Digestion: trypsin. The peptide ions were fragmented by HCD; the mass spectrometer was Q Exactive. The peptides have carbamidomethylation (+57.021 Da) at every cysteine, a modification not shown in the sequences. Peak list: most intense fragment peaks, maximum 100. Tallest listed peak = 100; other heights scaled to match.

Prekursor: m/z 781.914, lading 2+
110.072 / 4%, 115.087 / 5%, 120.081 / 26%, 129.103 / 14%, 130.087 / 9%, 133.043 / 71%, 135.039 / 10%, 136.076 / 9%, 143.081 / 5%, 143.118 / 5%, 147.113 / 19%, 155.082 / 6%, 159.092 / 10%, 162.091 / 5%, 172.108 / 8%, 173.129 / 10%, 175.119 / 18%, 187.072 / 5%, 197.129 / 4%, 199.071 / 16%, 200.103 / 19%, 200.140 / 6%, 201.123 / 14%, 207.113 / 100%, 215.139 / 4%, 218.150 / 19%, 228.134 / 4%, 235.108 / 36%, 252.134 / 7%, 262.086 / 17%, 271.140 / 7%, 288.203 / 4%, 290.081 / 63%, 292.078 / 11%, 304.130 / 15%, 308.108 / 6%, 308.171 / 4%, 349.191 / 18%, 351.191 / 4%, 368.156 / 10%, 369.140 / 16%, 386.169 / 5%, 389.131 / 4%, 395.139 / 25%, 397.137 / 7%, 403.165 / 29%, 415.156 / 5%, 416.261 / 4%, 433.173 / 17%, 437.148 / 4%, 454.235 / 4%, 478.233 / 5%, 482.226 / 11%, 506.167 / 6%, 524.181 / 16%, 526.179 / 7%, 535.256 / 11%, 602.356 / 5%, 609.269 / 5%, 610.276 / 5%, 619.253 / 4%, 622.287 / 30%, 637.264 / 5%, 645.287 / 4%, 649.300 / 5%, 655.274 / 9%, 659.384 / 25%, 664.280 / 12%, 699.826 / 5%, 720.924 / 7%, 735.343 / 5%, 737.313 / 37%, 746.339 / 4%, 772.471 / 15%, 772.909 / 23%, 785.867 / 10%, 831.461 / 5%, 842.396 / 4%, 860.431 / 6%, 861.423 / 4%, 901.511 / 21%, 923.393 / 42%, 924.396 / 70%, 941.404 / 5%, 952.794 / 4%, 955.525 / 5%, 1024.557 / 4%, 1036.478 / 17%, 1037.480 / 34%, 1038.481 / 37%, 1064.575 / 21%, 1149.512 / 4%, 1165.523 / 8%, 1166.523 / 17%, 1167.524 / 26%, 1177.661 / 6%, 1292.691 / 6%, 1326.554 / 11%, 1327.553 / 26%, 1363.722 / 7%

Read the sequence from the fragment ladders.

For the precursor at m/z 781.914 in charge state 2+, the neutral mass is 1561.813 Da.

Here is the y series, read from the C-terminus and starting from water plus a proton (19.018):
y1 175.119: +156.101 = R
y2 288.203: +113.084 = L/I
y3 416.261: +128.058 = Q
y 602.356: +186.095 = possibly W, or S + V (order not shown)
y 659.384: +57.028 = G
y 772.471: +113.087 = L/I
y 901.511: +129.040 = E
y 1064.575: +163.064 = Y
y 1177.661: +113.086 = L/I
y 1292.691: +115.030 = D
y 1363.722: +71.031 = A
What remains between the final y ion and the whole peptide (MH+)? 199.10 = possibly A + Q (order not shown)

b series (read from the N-terminus; start 1.007, a proton):
b2 200.103: +199.096 = possibly A + Q (order not shown)
b3 271.140: +71.037 = A
b4 386.169: +115.029 = D

Reading, N- to C-terminus: [199.096]ADLYELG[186.095]QLR (unresolved stretches are given as masses). Read L as L or I.

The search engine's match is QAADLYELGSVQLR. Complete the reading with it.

199.096 Da is QA, whose residues add up to 199.096.
186.095 Da is SV, whose residues add up to 186.100.
The peptide's calculated mass is 1561.810 Da.

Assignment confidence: high
Peak annotations:
y1: 175.119
y2: 288.203
y3: 416.261
y5: 602.356
y6: 659.384
y7: 772.471
y8: 901.511
y9: 1064.575
y10: 1177.661
y11: 1292.691
y12: 1363.722
b2: 200.103
b3: 271.140
b4: 386.169
b4-H2O: 368.156
b4-NH3: 369.140
b5-NH3: 482.226
b6-NH3: 645.287
a2: 172.108
precursor-H2O^2+: 772.909
immonium Y: 136.076
Probably mixed in: SFCELWDSGEMAK (2+), giving y1 147.113, y2 218.150, b2 235.108, y3 349.191, b3 395.139, y4 478.233, b4 524.181, y5 535.256, y6 622.287, b5 637.264, y7 737.313, y8 923.393, y9 1036.478, y10 1165.523